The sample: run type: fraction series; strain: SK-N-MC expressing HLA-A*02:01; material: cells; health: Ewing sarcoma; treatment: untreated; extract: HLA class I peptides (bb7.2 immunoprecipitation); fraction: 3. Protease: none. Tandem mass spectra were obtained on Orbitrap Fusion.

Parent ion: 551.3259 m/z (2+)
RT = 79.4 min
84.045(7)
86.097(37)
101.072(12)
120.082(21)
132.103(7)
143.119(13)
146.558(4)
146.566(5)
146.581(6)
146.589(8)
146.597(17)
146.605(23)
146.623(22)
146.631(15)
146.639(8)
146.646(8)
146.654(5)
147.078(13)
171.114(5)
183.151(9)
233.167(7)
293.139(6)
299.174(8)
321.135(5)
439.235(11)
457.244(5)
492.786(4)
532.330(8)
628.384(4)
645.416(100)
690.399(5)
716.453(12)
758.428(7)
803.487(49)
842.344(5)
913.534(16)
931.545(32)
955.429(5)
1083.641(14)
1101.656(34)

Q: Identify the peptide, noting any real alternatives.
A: GLQSAPIFRL
Match probability: 99%

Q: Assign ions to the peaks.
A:
84.045  imm Q-NH3
86.097  imm L/I
101.072  imm Q
120.082  imm F
132.103  y1
143.119  a2
171.114  b2
299.174  b3
439.235  b5-H2O
457.244  b5
628.384  y5-NH3
645.416  y5
716.453  y6
803.487  y7
913.534  y8-H2O
931.545  y8
1101.656  p

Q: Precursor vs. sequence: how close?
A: The calculated m/z is 551.3244, so the error is +2.7 ppm.

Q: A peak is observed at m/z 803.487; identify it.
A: Assignment for m/z 803.487: y7, i.e. the last 7 residues (SAPIFRL), charge 1+.

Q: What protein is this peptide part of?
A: Ras-specific guanine nucleotide-releasing factor RalGPS2 (RALGPS2, Q86X27), residues 146 to 155.